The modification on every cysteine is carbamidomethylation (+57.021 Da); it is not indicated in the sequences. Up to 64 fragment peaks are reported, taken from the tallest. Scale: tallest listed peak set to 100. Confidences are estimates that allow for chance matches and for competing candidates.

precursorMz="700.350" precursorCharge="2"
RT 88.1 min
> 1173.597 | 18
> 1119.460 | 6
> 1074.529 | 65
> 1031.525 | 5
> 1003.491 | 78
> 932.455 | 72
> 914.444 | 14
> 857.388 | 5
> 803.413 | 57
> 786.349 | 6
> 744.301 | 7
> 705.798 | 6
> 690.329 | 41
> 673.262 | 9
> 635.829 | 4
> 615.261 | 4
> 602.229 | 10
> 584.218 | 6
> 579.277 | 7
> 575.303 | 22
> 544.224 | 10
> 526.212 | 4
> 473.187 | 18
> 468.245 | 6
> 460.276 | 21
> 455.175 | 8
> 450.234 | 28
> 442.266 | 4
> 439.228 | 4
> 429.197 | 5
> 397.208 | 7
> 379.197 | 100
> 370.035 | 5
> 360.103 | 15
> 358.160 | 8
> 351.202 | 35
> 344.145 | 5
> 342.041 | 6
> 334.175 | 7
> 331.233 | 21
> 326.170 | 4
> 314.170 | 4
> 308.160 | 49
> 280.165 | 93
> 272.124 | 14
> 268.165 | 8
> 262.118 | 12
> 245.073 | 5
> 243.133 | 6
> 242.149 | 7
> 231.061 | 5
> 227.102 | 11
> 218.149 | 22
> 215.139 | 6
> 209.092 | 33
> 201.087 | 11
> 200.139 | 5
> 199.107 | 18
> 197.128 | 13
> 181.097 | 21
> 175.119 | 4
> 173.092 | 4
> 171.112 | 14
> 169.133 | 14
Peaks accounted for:
  218.149 y2 +AK
  331.233 y3 +L
  460.276 y4 +E
  575.303 y5 +D
  690.329 y6 +D
  803.413 y7 +I
  932.455 y8 +E
  1003.491 y9 +A
  1074.529 y10 +A
  1173.597 y11 +V
  635.829 y12++ +P
  227.102 b2 +EP
  326.170 b3 +V
  397.208 b4 +A
  468.245 b5 +A
  200.139 y2-H2O
  442.266 y4-H2O
  914.444 y8-H2O
  209.092 b2-H2O
  308.160 b3-H2O
  379.197 b4-H2O
  450.234 b5-H2O
  579.277 b6-H2O
  199.107 a2
  169.133 int. PV-CO
  171.112 int. VA
  173.092 int. AE-CO
  197.128 int. PV
  201.087 int. AE
  215.139 int. EI-CO
  231.061 int. DD
  242.149 int. VAA
  243.133 int. EI
  268.165 int. PVA
  272.124 int. AAE
  314.170 int. AEI
  344.145 int. IDD
  358.160 int. EID
  360.103 int. DDE
  429.197 int. AEID
  473.187 int. EIDD
Putative peptide: EPVAAEIDDELAK
Est. probability: 99%
Alternative assignments: none found
Mods: none | Chemical formula: C60H98N14O24 | Monoisotopic mass: 1398.6878 Da | Explained intensity: 76% | Bonds covered: 11 of 12 | Source protein: Trigger factor (tig, Q5LR43) | Position in protein: 246-258 | Taxon: Ruegeria pomeroyi | Residues the ladder does not order: A12-K13

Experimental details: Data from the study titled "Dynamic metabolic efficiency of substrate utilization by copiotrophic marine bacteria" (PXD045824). Species listed for the study: Alteromonas macleodii and Ruegeria pomeroyi DSS-3. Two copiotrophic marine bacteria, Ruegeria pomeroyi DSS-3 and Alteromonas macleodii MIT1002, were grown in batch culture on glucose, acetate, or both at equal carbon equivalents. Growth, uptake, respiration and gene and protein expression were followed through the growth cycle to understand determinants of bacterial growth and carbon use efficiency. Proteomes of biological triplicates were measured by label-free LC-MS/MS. Proteolysis: trypsin. Spectrometer: Orbitrap Fusion.